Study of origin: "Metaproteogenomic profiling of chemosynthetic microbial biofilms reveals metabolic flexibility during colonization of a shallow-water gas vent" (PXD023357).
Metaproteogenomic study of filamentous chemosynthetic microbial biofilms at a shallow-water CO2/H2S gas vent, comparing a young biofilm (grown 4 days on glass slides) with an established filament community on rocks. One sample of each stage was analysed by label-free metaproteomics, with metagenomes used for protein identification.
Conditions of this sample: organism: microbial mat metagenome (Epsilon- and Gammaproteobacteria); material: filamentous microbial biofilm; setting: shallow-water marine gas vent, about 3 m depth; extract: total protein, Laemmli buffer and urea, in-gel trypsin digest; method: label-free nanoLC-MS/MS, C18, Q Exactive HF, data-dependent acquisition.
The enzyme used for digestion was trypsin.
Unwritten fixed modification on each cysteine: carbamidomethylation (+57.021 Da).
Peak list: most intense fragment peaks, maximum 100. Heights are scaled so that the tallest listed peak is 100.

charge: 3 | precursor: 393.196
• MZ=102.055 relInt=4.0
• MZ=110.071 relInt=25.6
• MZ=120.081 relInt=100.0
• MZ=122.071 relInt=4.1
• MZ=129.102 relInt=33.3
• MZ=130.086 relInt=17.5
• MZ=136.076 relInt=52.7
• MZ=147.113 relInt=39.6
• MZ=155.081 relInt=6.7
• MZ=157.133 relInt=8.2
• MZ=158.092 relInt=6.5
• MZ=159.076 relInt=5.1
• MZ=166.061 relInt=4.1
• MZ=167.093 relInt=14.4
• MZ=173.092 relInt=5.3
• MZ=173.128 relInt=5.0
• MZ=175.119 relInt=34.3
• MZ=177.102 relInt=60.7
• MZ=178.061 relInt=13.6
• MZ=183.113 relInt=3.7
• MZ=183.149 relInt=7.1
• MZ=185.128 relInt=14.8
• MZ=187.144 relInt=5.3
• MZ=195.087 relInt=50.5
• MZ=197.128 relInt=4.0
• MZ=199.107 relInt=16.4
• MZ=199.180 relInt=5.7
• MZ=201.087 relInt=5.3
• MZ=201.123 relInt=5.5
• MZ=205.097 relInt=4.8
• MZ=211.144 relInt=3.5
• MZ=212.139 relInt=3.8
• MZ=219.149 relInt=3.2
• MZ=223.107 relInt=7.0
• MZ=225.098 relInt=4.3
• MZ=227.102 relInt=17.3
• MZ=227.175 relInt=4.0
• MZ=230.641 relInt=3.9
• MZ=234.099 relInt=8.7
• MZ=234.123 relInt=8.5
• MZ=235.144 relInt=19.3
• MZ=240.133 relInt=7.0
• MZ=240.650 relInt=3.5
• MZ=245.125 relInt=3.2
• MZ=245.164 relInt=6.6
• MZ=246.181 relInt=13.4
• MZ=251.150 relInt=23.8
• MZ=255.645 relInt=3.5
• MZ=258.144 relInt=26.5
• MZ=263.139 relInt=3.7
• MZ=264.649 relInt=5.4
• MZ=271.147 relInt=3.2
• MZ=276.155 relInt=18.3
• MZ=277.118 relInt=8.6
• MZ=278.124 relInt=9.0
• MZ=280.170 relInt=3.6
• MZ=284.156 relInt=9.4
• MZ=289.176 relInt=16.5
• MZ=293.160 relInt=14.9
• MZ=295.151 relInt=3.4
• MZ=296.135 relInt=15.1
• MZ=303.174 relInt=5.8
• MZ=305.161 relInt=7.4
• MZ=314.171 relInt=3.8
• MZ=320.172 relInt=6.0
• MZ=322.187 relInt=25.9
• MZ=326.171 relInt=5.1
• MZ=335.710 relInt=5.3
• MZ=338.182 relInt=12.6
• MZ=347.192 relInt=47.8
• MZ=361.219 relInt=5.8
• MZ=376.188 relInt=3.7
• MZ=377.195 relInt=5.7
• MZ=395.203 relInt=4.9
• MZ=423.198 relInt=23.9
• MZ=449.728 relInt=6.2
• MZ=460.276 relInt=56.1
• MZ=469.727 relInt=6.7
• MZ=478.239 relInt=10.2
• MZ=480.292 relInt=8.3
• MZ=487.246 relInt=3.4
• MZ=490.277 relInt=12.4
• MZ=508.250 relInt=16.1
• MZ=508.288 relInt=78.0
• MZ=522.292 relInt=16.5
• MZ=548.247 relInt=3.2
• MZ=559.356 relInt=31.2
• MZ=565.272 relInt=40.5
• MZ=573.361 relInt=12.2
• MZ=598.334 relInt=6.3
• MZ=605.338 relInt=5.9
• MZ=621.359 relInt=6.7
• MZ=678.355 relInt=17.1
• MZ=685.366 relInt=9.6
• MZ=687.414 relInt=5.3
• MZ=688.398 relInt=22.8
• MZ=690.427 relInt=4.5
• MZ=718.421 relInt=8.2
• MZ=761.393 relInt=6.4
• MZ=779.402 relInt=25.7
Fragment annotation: 175.119 (y1); 322.187 (y2); 508.250 (y4); 565.272 (y5); 678.355 (y6); 779.402 (y7); 487.246 (y9++); 205.097 (b2); 158.092 (y1-NH3); 305.161 (y2-NH3); 548.247 (y5-NH3); 761.393 (y7-H2O); 449.728 (y8-H2O++); 478.239 (y9-H2O++); 177.102 (a2); 234.123 (a3); 278.124 (internal GHT-H2O); 296.135 (internal GHT); 110.071 (imm H); 120.081 (imm F)
ID: GFGHTLGN[Deamidated]AFR (confidence 0.95)
Molecular formula: C53H76N16O15 | Monoisotopic mass: 1176.5676 Da | Matched intensity: 30% | Backbone bonds with an ion: 7 of 10 | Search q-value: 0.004 | Observed mass: 1176.566 Da | Order taken from the database: G1-F2, G3-H4, N8-A9